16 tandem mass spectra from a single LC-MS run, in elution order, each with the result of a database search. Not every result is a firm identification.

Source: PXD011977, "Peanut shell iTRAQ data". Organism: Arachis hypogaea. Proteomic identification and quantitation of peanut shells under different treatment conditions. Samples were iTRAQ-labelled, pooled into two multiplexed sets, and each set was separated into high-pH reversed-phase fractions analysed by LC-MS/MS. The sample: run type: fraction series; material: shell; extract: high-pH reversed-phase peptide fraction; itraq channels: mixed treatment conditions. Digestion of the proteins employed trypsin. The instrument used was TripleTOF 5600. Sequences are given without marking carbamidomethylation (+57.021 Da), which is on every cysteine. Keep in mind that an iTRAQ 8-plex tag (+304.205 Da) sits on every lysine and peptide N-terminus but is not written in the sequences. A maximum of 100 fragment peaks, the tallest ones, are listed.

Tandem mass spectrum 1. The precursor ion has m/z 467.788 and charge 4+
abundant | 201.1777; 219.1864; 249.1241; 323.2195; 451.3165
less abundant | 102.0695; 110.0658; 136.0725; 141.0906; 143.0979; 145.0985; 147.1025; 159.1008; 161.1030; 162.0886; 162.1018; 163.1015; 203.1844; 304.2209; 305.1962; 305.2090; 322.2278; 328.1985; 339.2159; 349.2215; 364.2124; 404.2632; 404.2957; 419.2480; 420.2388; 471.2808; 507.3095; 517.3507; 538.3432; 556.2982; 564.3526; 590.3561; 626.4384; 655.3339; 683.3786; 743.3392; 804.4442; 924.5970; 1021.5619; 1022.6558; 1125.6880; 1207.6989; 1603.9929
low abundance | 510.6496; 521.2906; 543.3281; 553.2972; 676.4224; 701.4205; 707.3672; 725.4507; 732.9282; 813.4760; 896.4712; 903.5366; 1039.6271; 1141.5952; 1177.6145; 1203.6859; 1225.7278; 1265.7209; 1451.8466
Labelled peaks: no assignments
Peptide candidates: no reliable match

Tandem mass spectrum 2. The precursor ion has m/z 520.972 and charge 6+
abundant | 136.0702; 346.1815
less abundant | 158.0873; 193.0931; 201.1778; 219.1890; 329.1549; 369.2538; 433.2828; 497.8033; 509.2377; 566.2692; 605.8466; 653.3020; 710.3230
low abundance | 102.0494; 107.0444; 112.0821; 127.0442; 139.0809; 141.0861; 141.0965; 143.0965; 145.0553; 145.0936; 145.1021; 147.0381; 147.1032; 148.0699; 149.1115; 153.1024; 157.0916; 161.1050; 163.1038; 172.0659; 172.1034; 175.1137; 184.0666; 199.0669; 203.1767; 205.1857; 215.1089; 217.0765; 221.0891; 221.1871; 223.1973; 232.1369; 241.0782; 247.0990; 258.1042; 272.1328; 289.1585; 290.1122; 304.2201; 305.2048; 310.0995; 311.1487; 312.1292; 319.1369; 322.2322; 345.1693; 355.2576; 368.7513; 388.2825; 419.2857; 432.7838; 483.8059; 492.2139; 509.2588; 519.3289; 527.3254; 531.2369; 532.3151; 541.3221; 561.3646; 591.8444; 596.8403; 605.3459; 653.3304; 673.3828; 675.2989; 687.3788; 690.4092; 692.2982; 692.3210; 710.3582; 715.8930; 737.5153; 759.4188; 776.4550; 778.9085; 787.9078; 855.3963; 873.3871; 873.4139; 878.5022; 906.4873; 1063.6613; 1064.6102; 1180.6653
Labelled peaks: no assignments
Peptide candidates: no reliable match

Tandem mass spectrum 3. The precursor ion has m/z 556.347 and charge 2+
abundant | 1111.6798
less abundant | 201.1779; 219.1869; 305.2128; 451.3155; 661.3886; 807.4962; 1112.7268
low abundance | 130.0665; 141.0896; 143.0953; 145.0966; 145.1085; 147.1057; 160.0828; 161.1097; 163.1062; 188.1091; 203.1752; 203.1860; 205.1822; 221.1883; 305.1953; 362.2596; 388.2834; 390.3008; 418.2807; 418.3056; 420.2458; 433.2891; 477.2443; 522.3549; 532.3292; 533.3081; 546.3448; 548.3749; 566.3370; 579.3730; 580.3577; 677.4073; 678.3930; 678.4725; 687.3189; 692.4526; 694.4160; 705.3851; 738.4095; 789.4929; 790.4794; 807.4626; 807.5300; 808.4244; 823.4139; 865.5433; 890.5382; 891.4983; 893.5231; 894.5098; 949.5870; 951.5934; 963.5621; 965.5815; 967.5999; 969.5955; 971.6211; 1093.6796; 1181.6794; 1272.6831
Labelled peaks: 451.32: y_1 +K, 522.35: y_2 +A, 579.37: y_3 +G, 533.31: b_4, 305.21: intact tag
Peptide candidates: {"GGGGGAK": "very weak, 35%"}

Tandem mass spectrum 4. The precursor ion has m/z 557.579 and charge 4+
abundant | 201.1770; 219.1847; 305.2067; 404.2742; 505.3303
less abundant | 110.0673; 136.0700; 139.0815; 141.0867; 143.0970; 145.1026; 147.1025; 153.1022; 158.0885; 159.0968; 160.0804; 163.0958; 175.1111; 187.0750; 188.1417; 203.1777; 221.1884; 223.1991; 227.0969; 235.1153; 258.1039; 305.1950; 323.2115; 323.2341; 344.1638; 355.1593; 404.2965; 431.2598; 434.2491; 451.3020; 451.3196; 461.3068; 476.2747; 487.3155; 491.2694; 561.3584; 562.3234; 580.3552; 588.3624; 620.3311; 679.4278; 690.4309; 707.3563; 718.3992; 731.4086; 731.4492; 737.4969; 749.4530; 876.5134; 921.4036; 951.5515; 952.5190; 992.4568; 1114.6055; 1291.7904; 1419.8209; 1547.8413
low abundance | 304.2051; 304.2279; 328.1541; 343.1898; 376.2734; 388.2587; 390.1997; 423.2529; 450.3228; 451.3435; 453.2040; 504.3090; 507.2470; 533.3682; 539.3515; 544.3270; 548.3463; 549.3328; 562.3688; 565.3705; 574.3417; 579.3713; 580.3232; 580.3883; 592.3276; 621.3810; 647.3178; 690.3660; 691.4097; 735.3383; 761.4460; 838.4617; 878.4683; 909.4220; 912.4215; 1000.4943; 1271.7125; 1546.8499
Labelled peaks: 451.32: y_1 +K, 580.36: y_2 +E, 679.43: y_3 +V, 404.27: b_1 +V, 505.33: b_2 +T, 1291.79: b_6, 1419.82: b_7 +Q, 487.32: b_2-H2O
Peptide candidates: {"VTPEQKQEVEK": "strong, 85%"}
Modifications: only the fixed ones
Molecular formula: C77[13C]21H167N24[15N]3O30
Bond coverage: 7 of 10
Residues whose order the peaks leave open: P3-K6

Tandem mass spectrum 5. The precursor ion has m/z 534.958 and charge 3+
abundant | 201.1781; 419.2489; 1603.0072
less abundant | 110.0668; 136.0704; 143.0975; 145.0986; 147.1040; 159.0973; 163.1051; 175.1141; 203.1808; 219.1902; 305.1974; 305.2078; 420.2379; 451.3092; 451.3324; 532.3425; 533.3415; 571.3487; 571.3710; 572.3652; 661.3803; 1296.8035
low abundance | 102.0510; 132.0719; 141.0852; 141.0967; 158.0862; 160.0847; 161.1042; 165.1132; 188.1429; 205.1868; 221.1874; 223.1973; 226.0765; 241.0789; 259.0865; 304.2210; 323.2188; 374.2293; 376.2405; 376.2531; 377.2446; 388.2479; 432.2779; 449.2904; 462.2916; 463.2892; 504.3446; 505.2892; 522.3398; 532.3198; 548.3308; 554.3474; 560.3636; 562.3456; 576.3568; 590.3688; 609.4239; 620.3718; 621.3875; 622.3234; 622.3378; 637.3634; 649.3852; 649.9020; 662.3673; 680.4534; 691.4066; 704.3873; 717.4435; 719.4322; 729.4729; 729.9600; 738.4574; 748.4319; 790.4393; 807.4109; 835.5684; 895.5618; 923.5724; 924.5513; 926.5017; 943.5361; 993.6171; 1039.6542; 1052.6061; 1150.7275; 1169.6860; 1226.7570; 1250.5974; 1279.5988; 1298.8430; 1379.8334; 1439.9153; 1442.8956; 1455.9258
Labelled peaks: no assignments
Peptide candidates: unidentified

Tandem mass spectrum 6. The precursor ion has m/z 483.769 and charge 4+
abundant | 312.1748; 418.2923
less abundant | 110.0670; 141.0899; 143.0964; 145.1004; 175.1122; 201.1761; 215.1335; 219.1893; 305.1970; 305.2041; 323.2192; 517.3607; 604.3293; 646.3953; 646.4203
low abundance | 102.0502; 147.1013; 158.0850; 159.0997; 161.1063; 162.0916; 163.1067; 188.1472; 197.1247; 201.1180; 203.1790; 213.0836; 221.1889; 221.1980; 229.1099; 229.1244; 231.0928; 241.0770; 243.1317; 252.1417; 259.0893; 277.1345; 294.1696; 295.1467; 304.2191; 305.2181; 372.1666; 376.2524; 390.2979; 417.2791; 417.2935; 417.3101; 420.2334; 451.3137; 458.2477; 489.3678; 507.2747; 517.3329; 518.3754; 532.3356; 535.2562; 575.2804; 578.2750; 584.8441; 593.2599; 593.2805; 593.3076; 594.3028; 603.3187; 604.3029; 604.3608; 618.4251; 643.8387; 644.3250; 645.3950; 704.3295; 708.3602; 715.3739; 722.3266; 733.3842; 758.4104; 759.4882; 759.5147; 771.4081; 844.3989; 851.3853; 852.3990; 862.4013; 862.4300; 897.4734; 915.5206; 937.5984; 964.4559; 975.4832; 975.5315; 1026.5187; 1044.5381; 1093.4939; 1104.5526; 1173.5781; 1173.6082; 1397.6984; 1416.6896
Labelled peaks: no assignments
Peptide candidates: no reliable match

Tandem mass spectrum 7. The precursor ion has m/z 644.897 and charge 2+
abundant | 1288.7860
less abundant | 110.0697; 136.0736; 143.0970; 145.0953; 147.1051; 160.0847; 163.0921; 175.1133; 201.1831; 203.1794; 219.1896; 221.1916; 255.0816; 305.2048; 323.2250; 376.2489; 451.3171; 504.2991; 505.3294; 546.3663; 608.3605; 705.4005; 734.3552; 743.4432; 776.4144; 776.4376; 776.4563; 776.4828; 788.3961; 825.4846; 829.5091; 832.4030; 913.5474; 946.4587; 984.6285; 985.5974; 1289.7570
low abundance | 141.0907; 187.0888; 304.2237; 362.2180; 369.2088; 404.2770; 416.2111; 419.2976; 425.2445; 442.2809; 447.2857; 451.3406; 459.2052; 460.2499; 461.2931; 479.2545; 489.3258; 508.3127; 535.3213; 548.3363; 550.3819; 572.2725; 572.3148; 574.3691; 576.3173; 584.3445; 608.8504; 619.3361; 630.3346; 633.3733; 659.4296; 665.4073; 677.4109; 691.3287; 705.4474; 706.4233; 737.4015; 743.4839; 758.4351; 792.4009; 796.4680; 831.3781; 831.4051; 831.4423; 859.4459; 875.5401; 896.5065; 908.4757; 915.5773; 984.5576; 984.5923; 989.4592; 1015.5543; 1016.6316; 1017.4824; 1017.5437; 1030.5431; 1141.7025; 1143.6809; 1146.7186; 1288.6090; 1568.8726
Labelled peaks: 442.28: y_4, 743.44: y_7 +LST, 913.55: y_9 +AV, 376.25: b_1 +A, 447.29: b_2 +A, 659.43: b_4 +VL, 425.24: y_4-NH3, 825.48: y_8-NH3, 896.51: y_9-NH3, 829.51: b_6-H2O, 419.30: a_2, 1288.79: prec
Peptide candidates: {"AAVLSTPAVR": "moderate, 70%"}

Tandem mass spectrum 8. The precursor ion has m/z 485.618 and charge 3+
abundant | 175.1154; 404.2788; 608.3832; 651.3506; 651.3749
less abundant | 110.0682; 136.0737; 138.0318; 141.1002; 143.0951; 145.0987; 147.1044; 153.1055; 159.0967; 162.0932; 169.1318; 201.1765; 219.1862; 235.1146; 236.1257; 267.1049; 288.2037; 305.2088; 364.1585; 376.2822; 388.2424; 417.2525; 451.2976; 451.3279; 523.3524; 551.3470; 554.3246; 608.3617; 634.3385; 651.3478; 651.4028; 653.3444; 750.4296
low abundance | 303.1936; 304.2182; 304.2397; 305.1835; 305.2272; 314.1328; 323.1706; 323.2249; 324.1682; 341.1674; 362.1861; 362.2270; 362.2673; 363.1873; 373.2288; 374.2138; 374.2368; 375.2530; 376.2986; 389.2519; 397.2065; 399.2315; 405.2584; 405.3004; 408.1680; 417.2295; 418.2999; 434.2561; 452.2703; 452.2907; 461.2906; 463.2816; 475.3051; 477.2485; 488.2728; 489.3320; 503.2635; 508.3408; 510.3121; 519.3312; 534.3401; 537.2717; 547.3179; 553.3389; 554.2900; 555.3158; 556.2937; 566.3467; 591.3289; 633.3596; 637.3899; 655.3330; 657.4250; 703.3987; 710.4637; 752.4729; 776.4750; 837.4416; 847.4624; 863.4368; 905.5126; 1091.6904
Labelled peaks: 175.12: y_1 +R, 288.20: y_2 +L, 417.25: y_3 +E, 651.35: y_5 +PH, 750.43: y_6 +V, 847.46: y_7 +P, 404.28: b_1 +V, 551.35: b_2 +F, 608.36: b_3 +G, 399.23: y_3-H2O, 537.27: y_4-NH3, 634.34: y_5-NH3, 376.28: a_1, 523.35: a_2, 364.16: internal-PHE, 110.07: imm H, 305.21: intact tag
Peptide candidates: {"VFGPVPHELR": "strong, 85%"}
Modifications: only the fixed ones
Molecular formula: C61[13C]7H107N18[15N]O16
Bond coverage: 8 of 9
Residues whose order the peaks leave open: P6-H7

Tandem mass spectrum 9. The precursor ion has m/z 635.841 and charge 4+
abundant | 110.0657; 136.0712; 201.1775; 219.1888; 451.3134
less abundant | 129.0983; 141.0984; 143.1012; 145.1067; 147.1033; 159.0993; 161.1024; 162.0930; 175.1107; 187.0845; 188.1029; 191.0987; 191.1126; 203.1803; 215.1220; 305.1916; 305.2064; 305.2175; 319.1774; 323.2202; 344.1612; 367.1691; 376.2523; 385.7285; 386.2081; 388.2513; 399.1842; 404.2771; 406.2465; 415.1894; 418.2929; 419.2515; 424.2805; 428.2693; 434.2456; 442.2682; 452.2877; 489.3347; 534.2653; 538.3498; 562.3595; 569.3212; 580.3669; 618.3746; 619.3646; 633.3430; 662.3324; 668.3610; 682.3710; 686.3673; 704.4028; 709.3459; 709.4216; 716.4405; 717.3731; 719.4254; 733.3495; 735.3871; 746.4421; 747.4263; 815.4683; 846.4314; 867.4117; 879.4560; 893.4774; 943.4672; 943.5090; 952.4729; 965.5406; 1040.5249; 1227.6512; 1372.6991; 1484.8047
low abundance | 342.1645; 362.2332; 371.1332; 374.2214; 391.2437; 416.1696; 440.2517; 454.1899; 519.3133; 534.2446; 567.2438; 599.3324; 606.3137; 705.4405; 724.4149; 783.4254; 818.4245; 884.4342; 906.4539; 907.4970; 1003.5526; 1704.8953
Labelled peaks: no assignments
Peptide candidates: none found

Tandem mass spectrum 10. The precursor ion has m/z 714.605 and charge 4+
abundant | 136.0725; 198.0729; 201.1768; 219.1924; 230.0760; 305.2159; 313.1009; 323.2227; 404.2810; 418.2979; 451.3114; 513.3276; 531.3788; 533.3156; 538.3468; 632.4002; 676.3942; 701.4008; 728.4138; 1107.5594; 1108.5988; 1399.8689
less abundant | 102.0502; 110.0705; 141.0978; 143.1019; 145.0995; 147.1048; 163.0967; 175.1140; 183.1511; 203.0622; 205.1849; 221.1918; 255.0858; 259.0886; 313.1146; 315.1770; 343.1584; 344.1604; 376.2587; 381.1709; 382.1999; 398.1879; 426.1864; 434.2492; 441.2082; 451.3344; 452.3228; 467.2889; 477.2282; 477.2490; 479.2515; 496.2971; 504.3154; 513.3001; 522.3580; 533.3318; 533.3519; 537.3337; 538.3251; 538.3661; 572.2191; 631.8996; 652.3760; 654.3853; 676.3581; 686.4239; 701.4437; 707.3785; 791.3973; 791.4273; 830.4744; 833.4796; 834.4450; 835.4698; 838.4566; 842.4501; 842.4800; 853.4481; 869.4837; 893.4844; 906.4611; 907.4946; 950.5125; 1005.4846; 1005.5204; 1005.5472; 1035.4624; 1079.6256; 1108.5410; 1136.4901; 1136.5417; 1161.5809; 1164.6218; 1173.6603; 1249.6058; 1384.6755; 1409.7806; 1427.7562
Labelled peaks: no assignments
Peptide candidates: unidentified

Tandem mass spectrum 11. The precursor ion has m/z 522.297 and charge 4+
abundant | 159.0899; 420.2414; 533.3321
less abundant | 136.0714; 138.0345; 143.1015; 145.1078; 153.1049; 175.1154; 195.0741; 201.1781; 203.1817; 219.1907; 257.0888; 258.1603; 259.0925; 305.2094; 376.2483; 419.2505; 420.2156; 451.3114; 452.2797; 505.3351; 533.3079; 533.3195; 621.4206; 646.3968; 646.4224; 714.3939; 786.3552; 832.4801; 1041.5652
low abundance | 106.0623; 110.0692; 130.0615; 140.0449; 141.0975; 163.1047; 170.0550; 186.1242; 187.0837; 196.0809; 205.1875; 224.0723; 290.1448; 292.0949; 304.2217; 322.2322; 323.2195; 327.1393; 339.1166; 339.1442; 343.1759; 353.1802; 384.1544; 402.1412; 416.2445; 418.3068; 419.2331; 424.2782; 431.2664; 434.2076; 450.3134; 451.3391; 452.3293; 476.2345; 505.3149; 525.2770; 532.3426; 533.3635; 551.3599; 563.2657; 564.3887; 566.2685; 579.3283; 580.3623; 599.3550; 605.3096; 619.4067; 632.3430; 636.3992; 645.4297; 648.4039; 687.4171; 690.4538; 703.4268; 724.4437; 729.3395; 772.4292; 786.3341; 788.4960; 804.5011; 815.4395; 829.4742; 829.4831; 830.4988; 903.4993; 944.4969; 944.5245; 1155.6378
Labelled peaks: no assignments
Peptide candidates: no peptide assigned

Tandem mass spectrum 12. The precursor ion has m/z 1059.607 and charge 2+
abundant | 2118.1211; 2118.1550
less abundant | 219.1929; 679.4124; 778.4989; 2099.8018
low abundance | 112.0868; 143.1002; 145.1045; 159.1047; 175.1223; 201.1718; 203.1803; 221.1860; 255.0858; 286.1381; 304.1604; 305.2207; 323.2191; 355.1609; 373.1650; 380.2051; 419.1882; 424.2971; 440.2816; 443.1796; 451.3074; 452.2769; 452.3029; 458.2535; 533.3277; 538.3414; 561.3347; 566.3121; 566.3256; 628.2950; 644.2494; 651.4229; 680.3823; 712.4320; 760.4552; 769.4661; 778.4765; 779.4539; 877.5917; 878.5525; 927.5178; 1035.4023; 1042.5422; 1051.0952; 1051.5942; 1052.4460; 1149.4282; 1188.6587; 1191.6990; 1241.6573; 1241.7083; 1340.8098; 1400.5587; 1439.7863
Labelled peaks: 712.43: y_3 +NFK, 769.47: y_4 +G, 927.52: y_6 +GT, 1042.54: y_7 +D, 1241.66: y_9 +AQ, 1439.79: y_11 +VV, 452.28: b_1 +F, 566.33: b_2 +N, 679.41: b_3 +L, 778.48: b_4 +V, 760.46: b_4-H2O, 651.42: a_3, 1051.10: prec-NH3²⁺, 1051.59: prec-NH3²⁺+i
Peptide candidates: {"FNLVVAQDGTGNFK": "very strong, 99%"}
Modifications: only the fixed ones
Molecular formula: C82[13C]14H152N24[15N]2O27
Bond coverage: 9 of 13
Residues whose order the peaks leave open: A6-Q7, G9-T10, N12-K14

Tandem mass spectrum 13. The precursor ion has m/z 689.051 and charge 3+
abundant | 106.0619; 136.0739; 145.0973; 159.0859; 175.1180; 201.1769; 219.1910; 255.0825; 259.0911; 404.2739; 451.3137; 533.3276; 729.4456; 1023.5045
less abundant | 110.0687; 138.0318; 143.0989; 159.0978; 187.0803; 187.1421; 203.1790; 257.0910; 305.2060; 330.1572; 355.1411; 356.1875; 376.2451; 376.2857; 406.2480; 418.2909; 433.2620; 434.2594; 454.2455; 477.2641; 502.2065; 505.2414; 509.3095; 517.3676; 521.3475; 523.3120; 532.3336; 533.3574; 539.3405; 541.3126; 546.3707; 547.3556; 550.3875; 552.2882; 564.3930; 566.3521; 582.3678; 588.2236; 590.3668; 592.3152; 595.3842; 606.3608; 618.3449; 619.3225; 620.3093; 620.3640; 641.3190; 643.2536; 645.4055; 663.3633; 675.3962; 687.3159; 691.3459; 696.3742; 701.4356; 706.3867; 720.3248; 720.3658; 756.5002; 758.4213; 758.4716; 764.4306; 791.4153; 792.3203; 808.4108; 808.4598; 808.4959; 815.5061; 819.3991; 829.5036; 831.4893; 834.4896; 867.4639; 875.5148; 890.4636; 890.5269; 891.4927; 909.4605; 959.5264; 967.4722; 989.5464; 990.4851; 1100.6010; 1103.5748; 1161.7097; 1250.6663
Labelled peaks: no assignments
Peptide candidates: not identified

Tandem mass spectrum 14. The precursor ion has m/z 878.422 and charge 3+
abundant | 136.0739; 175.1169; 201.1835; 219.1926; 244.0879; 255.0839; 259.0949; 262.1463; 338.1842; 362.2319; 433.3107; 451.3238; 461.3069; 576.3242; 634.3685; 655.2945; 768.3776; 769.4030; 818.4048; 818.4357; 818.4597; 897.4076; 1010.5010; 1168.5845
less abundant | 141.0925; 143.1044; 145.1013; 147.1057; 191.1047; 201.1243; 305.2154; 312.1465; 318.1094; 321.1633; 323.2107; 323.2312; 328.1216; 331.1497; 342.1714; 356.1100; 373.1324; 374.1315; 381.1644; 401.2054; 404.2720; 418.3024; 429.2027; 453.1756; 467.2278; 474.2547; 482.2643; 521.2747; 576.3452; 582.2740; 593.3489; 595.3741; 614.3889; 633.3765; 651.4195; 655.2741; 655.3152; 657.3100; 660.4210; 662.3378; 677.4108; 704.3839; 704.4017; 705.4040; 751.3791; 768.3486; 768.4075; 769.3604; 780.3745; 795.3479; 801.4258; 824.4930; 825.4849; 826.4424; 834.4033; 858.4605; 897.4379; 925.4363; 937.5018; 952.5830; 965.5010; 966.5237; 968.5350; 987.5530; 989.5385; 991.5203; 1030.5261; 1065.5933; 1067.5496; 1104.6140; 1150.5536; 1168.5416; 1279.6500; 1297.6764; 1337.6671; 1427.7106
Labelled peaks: no assignments
Peptide candidates: no peptide assigned

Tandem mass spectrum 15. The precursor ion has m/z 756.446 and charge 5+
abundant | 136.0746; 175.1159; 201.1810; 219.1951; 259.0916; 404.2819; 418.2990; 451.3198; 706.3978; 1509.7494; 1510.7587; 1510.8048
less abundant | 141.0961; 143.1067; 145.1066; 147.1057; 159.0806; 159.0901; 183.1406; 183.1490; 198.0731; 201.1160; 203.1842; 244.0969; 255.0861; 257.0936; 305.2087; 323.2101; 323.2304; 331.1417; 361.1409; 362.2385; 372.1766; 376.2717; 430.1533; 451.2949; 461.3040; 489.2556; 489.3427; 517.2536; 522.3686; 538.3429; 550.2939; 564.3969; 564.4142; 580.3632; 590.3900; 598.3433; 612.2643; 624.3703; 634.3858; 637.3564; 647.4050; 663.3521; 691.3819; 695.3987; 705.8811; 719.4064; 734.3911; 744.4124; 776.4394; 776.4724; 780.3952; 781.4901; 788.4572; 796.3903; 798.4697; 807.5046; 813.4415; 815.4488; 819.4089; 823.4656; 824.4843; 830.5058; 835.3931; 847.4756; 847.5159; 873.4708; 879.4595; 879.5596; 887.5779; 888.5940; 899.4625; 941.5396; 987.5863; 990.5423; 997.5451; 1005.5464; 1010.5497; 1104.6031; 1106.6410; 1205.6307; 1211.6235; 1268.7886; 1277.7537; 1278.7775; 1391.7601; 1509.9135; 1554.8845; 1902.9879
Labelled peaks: 175.12: y_1 +R, 634.39: y_9²⁺, 418.30: b_1 +I, 489.34: b_2 +A, 590.39: b_3 +T, 647.41: b_4 +G, 776.44: b_5 +E, 847.48: b_6 +A, 1104.60: b_9 +ISG, 159.09: imm W, 305.21: intact tag
Peptide candidates: {"IATGEAISGWFPILSSSGKPPKPNAALR": "moderate, 65%"}

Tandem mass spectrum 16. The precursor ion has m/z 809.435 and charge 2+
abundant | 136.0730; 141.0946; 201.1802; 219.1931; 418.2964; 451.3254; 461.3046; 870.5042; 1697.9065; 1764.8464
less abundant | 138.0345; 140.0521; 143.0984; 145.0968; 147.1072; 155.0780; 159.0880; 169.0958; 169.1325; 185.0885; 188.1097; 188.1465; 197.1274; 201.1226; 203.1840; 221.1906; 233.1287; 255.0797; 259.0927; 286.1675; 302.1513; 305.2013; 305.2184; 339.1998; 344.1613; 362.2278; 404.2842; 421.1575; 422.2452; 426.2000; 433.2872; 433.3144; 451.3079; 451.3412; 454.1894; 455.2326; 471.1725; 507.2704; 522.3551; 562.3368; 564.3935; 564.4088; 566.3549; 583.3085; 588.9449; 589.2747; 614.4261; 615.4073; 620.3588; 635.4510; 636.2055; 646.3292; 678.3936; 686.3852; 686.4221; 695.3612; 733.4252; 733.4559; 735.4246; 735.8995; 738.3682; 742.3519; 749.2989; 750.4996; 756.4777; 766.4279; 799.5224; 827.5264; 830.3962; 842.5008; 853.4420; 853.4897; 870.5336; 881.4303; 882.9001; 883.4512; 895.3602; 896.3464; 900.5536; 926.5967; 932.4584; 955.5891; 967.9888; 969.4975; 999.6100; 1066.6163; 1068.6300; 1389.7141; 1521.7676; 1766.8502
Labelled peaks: no assignments
Peptide candidates: unknown